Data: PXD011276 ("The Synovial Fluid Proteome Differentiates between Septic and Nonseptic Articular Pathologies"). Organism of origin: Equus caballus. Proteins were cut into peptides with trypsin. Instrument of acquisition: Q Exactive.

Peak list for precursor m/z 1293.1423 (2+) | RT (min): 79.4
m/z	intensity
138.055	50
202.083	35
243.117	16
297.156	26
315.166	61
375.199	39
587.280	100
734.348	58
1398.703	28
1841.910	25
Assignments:
375.199	y3 +REA
587.280	y5 +PD
734.348	y6 +F
1398.703	y12
202.083	b2 +NS
315.166	b3 +L
297.156	b3-H2O
Rank 1: NSLLGMEGANSIFSGFLLFPDREA
Confidence in the match: fairly high
Elemental formula: C116H177N29O36S | Theoretical neutral mass: 2584.2632 Da | Share of listed intensity explained: 79% | Bond coverage: 6 of 23 | Neutral mass: 2584.270 Da